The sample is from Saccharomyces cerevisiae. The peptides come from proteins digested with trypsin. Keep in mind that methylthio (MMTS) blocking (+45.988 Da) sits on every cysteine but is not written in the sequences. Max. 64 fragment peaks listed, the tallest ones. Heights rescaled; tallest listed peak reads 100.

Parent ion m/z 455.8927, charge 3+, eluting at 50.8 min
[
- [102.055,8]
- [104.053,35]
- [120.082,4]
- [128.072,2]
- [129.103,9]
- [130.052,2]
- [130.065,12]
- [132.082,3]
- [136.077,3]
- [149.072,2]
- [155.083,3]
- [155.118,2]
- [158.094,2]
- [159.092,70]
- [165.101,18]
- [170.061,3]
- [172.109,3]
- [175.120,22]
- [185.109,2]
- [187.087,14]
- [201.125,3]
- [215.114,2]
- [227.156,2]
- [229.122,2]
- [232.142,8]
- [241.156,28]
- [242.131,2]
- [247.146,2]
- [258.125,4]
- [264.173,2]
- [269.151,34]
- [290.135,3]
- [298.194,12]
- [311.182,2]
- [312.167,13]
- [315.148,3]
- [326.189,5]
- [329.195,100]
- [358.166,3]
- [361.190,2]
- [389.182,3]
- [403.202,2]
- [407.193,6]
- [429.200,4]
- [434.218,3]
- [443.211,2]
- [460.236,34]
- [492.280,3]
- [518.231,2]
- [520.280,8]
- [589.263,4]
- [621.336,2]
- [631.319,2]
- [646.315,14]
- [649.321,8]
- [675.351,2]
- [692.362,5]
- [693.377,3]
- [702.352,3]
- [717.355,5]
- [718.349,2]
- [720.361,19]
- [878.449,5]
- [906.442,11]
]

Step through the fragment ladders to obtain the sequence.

The precursor, m/z 455.8927 with charge state 3+, has neutral mass 1364.656 Da.

Here is the y series, read from the C-terminus and starting from water plus a proton (19.018):
y1 175.120: +156.102 = R
y2 232.142: +57.022 = G
y3 329.195: +97.053 = P
y4 460.236: +131.041 = M
y5 646.315: +186.079 = W
y6 717.355: +71.040 = A
Intact peptide (MH+) less the final y ion: 648.31 = a stretch of undetermined residues

b ladder from the N-terminus, baseline proton = 1.007:
b(n) 407.193: +406.186 = a stretch of undetermined residues
b(n) 520.280: +113.087 = L/I
b(n) 649.321: +129.041 = E
b(n) 720.361: +71.040 = A
b(n) 906.442: +186.081 = W

Result: <406.186>LEAWMPGR, incomplete where a mass is shown. Mass does not tell L from I, so L stands for either.

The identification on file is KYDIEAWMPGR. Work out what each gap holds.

Gap 406.186 -> KYD (406.185)
The peptide's calculated mass is 1364.655 Da.

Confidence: 0.99
Assignments: 329.20 (y3+), 159.09 (imm. W), 104.05 (imm. M), 460.24 (y4+), 175.12 (y1+), 720.36 (b6+), 165.10 (y3++), 646.32 (y5+), 312.17 (y3-NH3+), 906.44 (b7+), 520.28 (b4+), 102.06 (imm. E), 649.32 (b5+), 232.14 (y2+), 407.19 (b3+), 692.36 (a6+), 717.36 (y6+), 878.45 (a7+), 429.20 (internal-DIEA), 258.13 (internal-AW), 136.08 (imm. Y), 315.15 (y5-NH3++), 702.35 (b6-H2O+), 155.08 (internal-PG), 492.28 (a4+), 389.18 (b3-H2O+), 358.17 (internal-DIE), 158.09 (y1-NH3+), 311.18 (y3-H2O+), 215.11 (y2-NH3+), 631.32 (b5-H2O+), 264.17 (a2+), 443.21 (y4-NH3+)